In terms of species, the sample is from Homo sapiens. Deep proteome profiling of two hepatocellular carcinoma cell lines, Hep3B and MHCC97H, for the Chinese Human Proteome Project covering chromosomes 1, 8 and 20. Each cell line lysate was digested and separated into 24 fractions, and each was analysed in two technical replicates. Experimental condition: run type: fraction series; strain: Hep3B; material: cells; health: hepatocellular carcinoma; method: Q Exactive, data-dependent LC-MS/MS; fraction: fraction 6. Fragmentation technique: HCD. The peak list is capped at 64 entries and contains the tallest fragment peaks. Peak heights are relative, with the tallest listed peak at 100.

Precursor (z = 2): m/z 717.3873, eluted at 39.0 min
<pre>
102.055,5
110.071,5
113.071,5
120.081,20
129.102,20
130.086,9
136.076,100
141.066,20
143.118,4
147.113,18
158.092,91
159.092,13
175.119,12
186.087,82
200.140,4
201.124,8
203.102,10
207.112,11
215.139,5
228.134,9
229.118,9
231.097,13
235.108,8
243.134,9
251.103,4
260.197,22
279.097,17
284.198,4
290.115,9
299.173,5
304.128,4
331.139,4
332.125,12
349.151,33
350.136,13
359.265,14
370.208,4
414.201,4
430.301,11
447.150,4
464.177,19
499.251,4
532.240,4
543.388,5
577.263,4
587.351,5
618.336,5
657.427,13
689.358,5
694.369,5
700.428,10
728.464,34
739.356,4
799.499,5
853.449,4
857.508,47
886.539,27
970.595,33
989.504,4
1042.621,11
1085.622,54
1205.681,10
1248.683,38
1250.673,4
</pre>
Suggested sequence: NAYDLEANLAVLK (confident, 99%)
Mods: none; Formula: C64H104N16O21; Calculated mass: 1432.7562 Da; Matched intensity: 78%; Bond coverage: 11 of 12; From protein: Eukaryotic translation initiation factor 3 subunit K (EIF3K, Q9UBQ5); Position in protein: 40-52; Neutral mass: 1432.760 Da
What each peak is: 102.055 imm E; 129.102 y1-H2O; 130.086 y1-NH3; 136.076 imm Y; 147.113 y1; 158.092 a2; 186.087 b2; 200.140 internal NL-CO; 201.124 internal DL-CO; 207.112 internal AY-CO; 215.139 internal LE-CO; 228.134 internal NL; 229.118 internal DL; 235.108 internal AY; 243.134 internal LE; 251.103 internal YD-CO; 260.197 y2; 279.097 internal YD; 284.198 internal LAV; 299.173 internal ANL; 331.139 b3-H2O; 332.125 b3-NH3; 349.151 b3; 350.136 internal AYD; 359.265 y3; 370.208 internal ANLA; 430.301 y4; 447.150 b4-NH3; 464.177 b4; 543.388 y5; 577.263 b5; 657.427 y6; 728.464 y7; 857.508 y8; 970.595 y9; 1085.622 y10; 1248.683 y11